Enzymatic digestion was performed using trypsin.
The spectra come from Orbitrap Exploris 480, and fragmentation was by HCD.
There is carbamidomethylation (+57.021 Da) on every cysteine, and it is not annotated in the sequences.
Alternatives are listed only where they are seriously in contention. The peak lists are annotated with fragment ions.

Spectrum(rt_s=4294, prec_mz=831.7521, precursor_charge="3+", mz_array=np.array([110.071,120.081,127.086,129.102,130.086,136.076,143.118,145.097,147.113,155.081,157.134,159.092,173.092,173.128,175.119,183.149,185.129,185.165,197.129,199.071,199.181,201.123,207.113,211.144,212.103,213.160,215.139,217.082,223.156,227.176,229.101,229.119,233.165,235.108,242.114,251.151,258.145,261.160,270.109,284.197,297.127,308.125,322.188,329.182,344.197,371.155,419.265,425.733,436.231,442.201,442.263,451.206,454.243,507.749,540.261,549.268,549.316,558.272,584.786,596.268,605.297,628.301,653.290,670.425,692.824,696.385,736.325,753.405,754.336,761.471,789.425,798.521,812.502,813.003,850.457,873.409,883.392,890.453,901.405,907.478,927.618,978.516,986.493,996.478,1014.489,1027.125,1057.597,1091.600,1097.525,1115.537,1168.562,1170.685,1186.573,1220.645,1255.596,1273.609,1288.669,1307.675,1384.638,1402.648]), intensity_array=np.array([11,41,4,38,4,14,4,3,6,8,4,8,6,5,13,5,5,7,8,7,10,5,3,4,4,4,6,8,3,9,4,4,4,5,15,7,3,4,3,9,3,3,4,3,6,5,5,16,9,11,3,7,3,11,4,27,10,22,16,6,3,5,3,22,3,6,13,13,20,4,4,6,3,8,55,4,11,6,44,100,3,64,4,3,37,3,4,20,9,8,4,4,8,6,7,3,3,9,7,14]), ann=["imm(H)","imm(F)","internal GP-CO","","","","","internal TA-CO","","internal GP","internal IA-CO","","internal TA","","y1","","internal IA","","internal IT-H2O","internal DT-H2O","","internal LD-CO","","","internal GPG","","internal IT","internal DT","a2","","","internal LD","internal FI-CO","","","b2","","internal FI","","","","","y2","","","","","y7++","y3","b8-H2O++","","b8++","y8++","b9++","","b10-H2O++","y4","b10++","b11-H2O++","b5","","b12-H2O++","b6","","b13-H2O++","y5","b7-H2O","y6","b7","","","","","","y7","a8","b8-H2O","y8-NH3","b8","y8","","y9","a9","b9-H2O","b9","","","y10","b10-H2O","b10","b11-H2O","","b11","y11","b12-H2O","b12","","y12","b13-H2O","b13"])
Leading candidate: HLDTEGTFITASEIAGPGFINFR
How sure: 99%
Theoretical neutral mass: 2492.2336 Da; Explained intensity: 75%; Order taken from the database: H1-L2, D3-E5